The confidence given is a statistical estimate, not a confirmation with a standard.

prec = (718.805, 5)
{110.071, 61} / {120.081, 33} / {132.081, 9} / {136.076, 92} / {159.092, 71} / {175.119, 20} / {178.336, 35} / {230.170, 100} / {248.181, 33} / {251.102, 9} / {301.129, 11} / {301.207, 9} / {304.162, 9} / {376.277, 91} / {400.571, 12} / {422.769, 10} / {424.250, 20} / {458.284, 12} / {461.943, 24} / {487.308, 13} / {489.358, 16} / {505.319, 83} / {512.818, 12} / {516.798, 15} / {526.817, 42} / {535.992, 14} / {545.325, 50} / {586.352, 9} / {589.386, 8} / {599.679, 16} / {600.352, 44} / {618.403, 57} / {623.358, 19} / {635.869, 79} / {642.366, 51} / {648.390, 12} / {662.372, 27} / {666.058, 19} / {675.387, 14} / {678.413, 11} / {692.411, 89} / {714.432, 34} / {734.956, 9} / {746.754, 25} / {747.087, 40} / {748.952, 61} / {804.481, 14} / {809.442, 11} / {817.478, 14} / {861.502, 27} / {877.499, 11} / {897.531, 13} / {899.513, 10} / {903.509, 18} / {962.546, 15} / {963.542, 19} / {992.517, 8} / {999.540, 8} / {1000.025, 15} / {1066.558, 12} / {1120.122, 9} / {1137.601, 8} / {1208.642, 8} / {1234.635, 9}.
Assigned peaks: {"y1": 376.277, "y2": 505.319, "y3": 618.403, "y4": 804.481, "y5": 861.502, "y6": 962.546, "b4++": 422.769, "b5++": 458.284, "b6++": 526.817, "b7++": 600.352, "b7+++": 400.571, "b8++": 635.869, "b8+++": 424.250, "b9++": 692.411, "b9+++": 461.943, "b10++": 748.952, "b11++": 817.478, "b11+++": 545.325, "b12+++": 599.679, "b13+++": 623.358, "b14+++": 642.366, "b15+++": 675.387, "b17+++": 746.754, "y2-H2O": 487.308, "int(HY)": 301.129, "immonium H": 110.071, "immonium F": 120.081, "immonium Y": 136.076, "immonium W": 159.092, "intact tag": 230.170, "b17+++ iso1": 747.087}
Top candidate: [TMT6plex]-GK[TMT6plex]AEAHFALIHYAGVVDYNITGWLEK[TMT6plex] (prob. 99%)
PTMs: a TMT 6/10/11-plex tag on the N-terminus, a TMT 6/10/11-plex tag on K2 and a TMT 6/10/11-plex tag on K26
Monoisotopic mass: 3588.9702 Da
Explained intensity: 73%
Taxon: Homo sapiens
Observed mass: 3588.989 Da
Residues the ladder does not order: G1-E4, V16-D17, Y18-I20
Likely interfering peptide: [TMT6plex]-VGLTNYAAAYC[Carbamidomethyl]TGLLLAR/3 at m/z 719.40, with y1 175.119, b5 714.432, b6 877.499, y8 903.509, y11 1208.642

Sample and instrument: The sample was obtained from Homo sapiens. Sample details: material: lower extremity artery. The enzyme used for digestion was trypsin. Mass spectrometer TripleTOF 5600, fragmentation HCD.